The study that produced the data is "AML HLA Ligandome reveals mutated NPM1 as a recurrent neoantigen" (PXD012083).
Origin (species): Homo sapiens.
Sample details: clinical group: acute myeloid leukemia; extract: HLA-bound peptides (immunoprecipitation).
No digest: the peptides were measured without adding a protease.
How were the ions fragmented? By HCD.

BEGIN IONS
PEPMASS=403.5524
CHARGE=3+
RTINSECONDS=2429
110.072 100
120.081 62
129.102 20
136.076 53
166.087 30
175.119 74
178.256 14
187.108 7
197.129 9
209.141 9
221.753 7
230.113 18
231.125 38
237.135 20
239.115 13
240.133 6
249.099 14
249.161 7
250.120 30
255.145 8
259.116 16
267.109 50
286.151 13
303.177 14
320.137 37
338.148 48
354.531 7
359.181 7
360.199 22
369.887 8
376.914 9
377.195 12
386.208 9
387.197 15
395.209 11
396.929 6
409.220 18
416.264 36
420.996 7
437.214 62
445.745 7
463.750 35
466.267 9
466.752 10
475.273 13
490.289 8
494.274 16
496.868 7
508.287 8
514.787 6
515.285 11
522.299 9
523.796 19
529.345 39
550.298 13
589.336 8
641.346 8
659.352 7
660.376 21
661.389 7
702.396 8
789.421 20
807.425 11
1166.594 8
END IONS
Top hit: HEAVIEKHVF
Match confidence: secure, 99%
Runners-up: none
PTMs: none
Chemical formula: C56H85N15O15
Theoretical neutral mass: 1207.6350 Da
Precursor error: +0.3 ppm
Share of listed intensity explained: 45%
Backbone bonds with an ion: 5 of 9
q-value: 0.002
Protein's organism: Homo sapiens
Stretches of unproven order: H1-E2, E6-V9
Annotation:
166.087	y1
659.352	y5
267.109	b2
338.148	b3
437.214	b4
550.298	b5
641.346	y5-18
249.099	b2-18
320.137	b3-18
789.421	b7-18
463.750	b8-18(2+)
239.115	a2
409.220	a4
209.141	int(HV-28)
237.135	int(HV)
494.274	int(EKHV)
508.287	int(IEKH)
110.072	imm. H
120.081	imm. F